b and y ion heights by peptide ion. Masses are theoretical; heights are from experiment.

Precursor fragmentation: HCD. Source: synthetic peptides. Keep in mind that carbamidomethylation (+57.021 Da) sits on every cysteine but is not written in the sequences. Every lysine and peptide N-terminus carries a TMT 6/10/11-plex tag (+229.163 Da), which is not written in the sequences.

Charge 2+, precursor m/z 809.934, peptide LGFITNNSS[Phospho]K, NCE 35
343.254 889 b1
376.276 749 y1
400.276 500 b2
543.274 30 y2
547.344 999 b3
660.428 579 b4
875.519 220 b6
959.440 40 y6
989.562 240 b7
1076.594 60 b8

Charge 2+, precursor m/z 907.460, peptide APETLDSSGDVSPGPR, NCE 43
175.119 130 y1
272.172 120 y2
301.207 929 b1
329.193 50 y3
398.260 50 b2
426.246 529 y4
513.278 170 y5
527.303 190 b3
612.346 999 y6
628.350 160 b4
727.373 20 y7
741.434 50 b5
784.395 40 y8
856.461 130 b6
871.427 50 y9
943.493 20 b7
958.459 370 y10
1073.486 80 y11
1186.570 30 y12
1202.574 90 b10
1287.618 40 y13
1301.642 10 b11
1416.660 10 y14
1513.713 70 y15

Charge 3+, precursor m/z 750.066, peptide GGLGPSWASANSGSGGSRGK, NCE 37
287.192 260 b1
344.213 440 b2
367.230 60 y5^2
376.276 160 y1
395.740 80 y6^2
433.297 440 y2
439.256 100 y7^2
457.297 639 b3
467.767 120 y8^2
511.283 260 y9^2
514.319 999 b4
568.305 120 y10^2
603.823 180 y11^2
647.339 440 y12^2
682.858 420 y13^2
698.403 859 b6
775.897 300 y14^2
790.473 100 y6
819.413 80 y15^2
867.940 639 y16^2
877.505 60 y7
884.483 300 b7
896.450 819 y17^2
908.450 80 b18^2
934.527 200 y8
936.961 60 b19^2
952.992 120 y18^2
955.520 320 b8
981.503 200 y19^2
1021.559 180 y9
1042.552 120 b9
1113.589 80 b10
1135.602 220 y10
1206.639 140 y11
1227.632 60 b11
1293.671 280 y12
1364.708 140 y13

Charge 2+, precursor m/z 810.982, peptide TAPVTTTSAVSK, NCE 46
331.218 999 b1
376.276 270 y1
402.255 749 b2
463.308 370 y2
499.308 80 b3
562.376 150 y3
598.376 180 b4
633.413 80 y4
699.424 90 b5
720.445 100 y5
800.472 40 b6
821.493 50 y6
901.519 40 b7
922.541 50 y7
988.551 40 b8
1023.588 30 y8
1059.588 20 b9